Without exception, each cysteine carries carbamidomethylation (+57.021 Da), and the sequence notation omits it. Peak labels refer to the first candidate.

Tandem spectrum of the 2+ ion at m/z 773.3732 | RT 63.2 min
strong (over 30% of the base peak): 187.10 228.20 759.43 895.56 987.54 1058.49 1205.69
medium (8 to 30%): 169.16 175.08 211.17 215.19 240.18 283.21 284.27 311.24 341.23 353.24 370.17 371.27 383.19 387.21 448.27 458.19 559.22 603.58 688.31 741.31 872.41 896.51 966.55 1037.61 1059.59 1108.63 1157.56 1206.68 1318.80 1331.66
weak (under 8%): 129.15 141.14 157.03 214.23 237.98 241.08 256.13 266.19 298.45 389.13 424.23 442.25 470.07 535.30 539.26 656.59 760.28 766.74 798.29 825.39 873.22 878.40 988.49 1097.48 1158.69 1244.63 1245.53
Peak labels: 175.08 (y1); 387.21 (y3); 458.19 (y4); 688.31 (y6); 759.43 (y7); 872.41 (y8); 987.54 (y9); 1058.49 (y10); 1157.56 (y11); 1244.63 (y12); 1331.66 (y13); 215.19 (b2); 389.13 (b4); 157.03 (y1-H2O); 370.17 (y3-NH3); 741.31 (y7-H2O); 470.07 (b5-H2O); 187.10 (a2); 371.27 (y7-H2O++ or b4-H2O); 559.22 (y5 or b6); 760.28 (y7 13C); 873.22 (y8 13C); 988.49 (y9 13C); 1059.59 (y10 13C); 1158.69 (y11 13C); 1245.53 (y12 13C)
Best candidate: DVSSVADIAETAPDR
Estimated confidence: very strong, 99%
Formula: C63H104N18O27
Calculated mass: 1544.7318 Da
Error: +0.0 ppm
Share of listed intensity explained: 41%
Backbone bonds with an ion: 11 of 14
Protein match: Short chain dehydrogenase (MSMEG_2026, A0QU00)
Location: 34-48
Neutral mass: 1544.732 Da

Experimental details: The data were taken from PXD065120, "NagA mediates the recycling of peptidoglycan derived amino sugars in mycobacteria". The sample was prepared from Mycolicibacterium smegmatis. Conditions of this sample: material: whole cells; medium: Middlebrook 7H9; time: mid-exponential phase (OD600 0.8); genotype: wild type. Proteins were proteolysed with trypsin. Analysis was carried out on Orbitrap Fusion. The fragment scans are low resolution (about ±0.5 m/z).